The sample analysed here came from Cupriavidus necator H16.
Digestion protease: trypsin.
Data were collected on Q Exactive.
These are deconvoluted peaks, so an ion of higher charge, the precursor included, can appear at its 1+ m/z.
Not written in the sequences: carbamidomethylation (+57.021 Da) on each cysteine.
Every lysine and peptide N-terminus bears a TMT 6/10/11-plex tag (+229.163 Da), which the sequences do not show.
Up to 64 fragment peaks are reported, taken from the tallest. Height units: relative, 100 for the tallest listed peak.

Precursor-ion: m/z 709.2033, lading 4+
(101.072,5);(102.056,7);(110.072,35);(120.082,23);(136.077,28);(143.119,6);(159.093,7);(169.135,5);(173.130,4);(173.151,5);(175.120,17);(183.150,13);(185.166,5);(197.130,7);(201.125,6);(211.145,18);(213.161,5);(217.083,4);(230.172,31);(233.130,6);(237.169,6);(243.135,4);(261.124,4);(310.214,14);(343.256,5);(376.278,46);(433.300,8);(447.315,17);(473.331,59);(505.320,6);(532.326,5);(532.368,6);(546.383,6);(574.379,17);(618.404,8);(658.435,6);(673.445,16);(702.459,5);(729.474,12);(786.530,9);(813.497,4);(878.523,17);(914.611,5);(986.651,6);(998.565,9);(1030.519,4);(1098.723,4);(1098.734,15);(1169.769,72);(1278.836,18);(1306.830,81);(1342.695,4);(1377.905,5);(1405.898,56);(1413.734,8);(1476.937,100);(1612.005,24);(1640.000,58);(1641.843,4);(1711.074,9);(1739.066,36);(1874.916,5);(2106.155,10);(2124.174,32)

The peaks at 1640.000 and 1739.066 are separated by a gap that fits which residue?
The spacing of 99.066 matches valine (V), whose residue mass is 99.068.

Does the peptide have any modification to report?
No reportable modification.

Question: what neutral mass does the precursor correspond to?
The value is 2832.784 Da, the product of (m/z − 1.00728) and 4.

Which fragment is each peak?
376.278 = y1, 473.331 = y2, 237.169 = y2(2+), 574.379 = y3, 673.445 = y4, 786.530 = y5, 702.459 = b2, 914.611 = b4, 1098.734 = b6, 1169.769 = b7, 1306.830 = b8, 1405.898 = b9, 1476.937 = b10, 1640.000 = b11, 1739.066 = b12, 1278.836 = a8, 1377.905 = a9, 1612.005 = a11, 1711.074 = a12, 169.135 = VP-CO internal, 173.130 = VT-CO internal, 183.150 = PL-CO internal, 185.166 = LV-CO internal, 197.130 = VP internal, 201.125 = VT internal, 211.145 = PL internal, 213.161 = LV internal, 310.214 = VPL internal, 110.072 = Imm-H, 136.077 = Imm-Y, 230.172 = whole tag

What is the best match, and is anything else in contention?
KDLVAIAHVAYVPLVIVTPK, probability 0.98

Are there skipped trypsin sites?
It contains 1, located after K1.

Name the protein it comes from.
Probable extra-cytoplasmic solute receptor (H16_B2439, Q0JYF3), residues 115 to 134.

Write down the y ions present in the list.
y1, y2, y3, y4 and y5.